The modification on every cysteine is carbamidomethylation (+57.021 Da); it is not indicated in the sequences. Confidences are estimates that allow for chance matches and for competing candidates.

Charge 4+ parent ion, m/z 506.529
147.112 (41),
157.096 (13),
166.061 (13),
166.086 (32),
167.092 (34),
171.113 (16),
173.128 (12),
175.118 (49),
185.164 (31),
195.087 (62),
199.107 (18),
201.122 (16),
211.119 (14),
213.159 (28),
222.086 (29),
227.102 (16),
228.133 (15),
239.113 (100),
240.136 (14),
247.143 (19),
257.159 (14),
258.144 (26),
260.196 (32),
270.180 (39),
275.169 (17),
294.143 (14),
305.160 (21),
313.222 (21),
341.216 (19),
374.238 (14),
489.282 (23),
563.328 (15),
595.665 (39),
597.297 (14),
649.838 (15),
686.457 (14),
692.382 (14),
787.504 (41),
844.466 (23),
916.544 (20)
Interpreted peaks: y1 +K (147.11), y2 +Q (275.17), y3 +V (374.24), y15^2+ (844.47), y16^3+ +P (595.67), b2 +TH (239.11), y2-18 (257.16), y2-17 (258.14), a2 (211.12), int. IVQ (341.22)
Candidates, best first: {"THPSSQRPLKSETSIVQK": "90%"}
Mods: none
Molecular formula: C86H147N27O29
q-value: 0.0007
Measured neutral mass: 2022.087 Da
Order not shown by the fragments: T1-H2, S4-I15

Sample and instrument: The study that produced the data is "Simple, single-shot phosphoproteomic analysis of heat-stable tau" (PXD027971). The study's record names Macaca mulatta and Rattus norvegicus. For digestion, trypsin was used. Run on Q Exactive.